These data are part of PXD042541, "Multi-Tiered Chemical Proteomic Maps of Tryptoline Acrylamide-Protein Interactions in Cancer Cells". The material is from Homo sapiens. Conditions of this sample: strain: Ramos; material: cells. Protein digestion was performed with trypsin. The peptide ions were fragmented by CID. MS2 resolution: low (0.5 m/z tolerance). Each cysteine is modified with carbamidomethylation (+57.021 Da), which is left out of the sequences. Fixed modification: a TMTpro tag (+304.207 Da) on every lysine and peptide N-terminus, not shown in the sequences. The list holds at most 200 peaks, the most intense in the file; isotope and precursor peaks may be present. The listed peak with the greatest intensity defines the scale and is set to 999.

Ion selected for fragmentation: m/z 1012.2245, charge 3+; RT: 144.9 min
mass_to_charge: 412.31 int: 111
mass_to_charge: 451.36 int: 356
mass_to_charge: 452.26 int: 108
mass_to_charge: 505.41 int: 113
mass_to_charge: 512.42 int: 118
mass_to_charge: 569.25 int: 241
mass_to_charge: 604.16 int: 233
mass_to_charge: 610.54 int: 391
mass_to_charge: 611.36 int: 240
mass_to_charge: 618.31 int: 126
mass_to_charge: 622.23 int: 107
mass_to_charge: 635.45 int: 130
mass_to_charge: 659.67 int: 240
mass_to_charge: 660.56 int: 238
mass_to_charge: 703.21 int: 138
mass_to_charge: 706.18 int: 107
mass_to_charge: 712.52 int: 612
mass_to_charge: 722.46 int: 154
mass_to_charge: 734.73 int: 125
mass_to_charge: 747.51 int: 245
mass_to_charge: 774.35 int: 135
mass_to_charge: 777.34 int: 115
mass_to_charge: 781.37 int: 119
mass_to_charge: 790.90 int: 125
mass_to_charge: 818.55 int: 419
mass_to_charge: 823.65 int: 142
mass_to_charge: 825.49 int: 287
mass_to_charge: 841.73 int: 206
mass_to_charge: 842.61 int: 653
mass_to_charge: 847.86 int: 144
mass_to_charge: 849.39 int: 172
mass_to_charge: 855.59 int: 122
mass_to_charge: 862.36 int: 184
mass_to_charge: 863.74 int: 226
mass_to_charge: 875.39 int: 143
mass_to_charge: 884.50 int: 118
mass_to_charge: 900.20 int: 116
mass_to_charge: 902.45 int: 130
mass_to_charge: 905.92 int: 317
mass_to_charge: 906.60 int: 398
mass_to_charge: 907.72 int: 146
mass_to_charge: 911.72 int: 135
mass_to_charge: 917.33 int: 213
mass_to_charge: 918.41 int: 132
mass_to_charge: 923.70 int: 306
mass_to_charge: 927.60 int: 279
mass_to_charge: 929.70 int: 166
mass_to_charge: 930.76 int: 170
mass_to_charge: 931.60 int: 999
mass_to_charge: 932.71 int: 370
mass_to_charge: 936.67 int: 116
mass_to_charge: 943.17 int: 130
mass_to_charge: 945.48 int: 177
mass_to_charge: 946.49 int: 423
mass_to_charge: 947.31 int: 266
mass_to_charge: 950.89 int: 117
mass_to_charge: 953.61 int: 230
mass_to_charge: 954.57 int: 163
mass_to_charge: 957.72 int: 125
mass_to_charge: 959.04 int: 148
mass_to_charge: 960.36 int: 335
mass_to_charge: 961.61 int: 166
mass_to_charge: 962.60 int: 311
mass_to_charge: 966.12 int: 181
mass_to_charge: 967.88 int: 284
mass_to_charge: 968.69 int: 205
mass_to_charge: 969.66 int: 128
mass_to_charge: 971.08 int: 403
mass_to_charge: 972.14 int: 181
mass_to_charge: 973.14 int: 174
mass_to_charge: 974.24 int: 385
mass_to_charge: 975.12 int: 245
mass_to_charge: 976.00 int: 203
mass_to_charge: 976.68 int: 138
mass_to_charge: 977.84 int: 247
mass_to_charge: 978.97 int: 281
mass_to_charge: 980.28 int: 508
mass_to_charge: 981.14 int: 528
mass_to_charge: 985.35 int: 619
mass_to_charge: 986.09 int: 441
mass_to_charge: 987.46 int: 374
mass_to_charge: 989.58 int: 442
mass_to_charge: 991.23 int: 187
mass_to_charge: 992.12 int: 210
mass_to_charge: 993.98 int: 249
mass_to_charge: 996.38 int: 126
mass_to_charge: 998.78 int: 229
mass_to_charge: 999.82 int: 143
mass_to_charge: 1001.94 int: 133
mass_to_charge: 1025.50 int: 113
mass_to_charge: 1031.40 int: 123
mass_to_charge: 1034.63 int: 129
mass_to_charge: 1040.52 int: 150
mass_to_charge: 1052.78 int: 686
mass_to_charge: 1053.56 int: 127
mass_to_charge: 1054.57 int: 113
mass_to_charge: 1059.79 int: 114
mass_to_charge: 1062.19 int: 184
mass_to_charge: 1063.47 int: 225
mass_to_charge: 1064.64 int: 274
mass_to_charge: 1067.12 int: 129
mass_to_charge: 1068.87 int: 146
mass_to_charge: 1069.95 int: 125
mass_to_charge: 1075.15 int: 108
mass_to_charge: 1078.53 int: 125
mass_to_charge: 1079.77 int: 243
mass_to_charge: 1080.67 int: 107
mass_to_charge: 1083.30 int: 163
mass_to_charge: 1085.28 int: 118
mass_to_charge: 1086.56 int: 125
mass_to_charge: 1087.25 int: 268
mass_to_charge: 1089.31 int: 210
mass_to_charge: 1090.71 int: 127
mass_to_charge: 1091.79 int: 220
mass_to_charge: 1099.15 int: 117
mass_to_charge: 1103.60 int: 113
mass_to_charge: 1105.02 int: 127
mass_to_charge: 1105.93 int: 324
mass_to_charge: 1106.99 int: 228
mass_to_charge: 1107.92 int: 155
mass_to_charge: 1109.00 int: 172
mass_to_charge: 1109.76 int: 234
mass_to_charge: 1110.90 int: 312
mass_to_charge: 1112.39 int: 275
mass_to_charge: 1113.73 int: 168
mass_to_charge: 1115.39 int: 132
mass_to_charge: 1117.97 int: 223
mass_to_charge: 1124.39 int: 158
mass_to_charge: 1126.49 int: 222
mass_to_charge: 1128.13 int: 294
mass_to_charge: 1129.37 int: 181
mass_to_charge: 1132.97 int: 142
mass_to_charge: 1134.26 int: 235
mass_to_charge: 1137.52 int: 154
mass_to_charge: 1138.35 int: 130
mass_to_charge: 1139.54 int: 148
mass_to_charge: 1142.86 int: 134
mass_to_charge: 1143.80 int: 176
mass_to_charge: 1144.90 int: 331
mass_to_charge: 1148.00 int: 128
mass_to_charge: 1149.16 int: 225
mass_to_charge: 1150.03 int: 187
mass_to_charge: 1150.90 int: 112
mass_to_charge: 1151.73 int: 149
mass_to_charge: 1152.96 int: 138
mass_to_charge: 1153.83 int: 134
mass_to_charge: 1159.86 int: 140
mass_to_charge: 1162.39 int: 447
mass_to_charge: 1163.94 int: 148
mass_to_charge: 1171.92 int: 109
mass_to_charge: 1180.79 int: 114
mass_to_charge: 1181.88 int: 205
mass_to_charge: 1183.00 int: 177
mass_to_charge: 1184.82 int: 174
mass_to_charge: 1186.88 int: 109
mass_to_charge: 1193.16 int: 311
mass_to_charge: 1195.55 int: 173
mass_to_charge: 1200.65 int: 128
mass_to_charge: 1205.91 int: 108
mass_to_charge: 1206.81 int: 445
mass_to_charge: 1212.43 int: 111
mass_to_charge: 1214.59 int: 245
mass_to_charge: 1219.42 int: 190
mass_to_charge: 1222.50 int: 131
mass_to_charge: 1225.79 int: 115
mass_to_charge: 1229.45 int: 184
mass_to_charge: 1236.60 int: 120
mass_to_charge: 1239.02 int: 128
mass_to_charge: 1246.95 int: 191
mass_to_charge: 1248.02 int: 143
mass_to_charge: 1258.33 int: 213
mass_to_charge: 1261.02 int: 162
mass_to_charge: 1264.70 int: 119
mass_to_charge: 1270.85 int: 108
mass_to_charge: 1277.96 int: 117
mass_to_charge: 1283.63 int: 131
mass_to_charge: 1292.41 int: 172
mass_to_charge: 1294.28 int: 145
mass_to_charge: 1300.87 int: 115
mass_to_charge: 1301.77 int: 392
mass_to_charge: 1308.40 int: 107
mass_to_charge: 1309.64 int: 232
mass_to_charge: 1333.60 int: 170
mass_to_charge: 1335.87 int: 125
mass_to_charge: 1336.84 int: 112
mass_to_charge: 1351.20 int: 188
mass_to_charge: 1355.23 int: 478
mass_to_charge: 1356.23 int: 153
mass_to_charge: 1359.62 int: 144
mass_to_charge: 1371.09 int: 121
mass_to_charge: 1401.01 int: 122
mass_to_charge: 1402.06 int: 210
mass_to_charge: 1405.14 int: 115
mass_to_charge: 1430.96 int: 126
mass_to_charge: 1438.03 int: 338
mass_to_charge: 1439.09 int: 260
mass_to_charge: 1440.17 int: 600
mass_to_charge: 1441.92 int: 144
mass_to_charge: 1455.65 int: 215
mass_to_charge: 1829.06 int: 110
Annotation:
451.36 y1
452.26 y1 iso1
505.41 b2
611.36 y2
712.52 y3
747.51 b4
818.55 b5
825.49 y4
931.60 b6
932.71 b6 iso1
946.49 y13^2
962.60 y5
1052.78 y15^2
1105.93 b17^2
1144.90 y17^2
1162.39 b18^2
1206.81 y7
1829.06 b14
Proposed peptides:
- LSLEAIPDTVNLEEPFHITCK - high, 99%
Modified residues: only the fixed ones | Theoretical neutral mass: 3033.6342 Da | Explained intensity: 16%